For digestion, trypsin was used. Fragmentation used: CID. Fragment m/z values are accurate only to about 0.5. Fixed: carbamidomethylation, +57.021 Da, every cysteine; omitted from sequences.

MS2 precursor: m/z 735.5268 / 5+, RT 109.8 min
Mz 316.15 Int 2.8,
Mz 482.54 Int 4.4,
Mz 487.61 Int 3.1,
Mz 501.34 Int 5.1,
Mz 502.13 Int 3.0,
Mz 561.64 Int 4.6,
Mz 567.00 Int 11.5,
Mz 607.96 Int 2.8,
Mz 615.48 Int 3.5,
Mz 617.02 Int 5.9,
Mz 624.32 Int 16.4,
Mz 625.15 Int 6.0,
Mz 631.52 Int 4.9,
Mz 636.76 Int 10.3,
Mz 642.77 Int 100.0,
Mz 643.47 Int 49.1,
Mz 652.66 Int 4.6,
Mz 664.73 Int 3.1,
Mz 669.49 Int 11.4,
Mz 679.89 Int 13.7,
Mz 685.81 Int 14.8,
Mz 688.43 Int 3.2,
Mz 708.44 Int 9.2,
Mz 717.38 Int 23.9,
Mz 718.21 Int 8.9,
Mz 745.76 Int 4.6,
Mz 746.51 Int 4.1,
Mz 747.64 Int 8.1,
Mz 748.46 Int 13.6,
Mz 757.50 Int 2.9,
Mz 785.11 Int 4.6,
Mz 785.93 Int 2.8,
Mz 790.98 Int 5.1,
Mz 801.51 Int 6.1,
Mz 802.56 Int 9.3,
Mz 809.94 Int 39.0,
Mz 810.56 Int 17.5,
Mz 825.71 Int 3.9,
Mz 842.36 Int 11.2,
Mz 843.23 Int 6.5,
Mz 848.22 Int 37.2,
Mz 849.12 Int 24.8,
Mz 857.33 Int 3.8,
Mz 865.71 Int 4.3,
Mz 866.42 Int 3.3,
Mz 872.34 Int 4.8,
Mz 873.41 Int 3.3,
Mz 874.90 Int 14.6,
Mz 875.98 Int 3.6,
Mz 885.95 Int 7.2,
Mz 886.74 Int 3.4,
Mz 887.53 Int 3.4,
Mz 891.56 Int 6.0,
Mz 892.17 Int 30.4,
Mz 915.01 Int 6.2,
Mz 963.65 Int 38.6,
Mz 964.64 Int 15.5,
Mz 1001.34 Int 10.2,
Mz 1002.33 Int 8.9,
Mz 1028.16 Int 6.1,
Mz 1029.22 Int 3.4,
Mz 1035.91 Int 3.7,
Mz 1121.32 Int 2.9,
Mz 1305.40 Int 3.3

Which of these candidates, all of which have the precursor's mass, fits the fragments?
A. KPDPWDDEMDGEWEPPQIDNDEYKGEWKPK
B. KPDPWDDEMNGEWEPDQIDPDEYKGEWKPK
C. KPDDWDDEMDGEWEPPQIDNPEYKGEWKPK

The answer is KPDDWDDEMDGEWEPPQIDNPEYKGEWKPK, option C.

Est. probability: 0.99
Interpreted peaks:
ion	m/z
b8++	501.34
b9++	567.00
b5-H2O+ or b10++	624.32
y10++	631.52
y16+++	642.77
y5-H2O+	669.49
y17+++	685.81
y11++	688.43
b12-H2O++	708.44
b12++	717.38
b6+	757.50
y13++	802.56
y20+++	809.94
b13++	810.56
y21+++	848.22
b7+	872.34
b7+ isotope	873.41
b14++	874.90
y22+++	892.17
y16++	963.65
b8+	1001.34
y17++	1028.16
b17++	1035.91
y18++	1121.32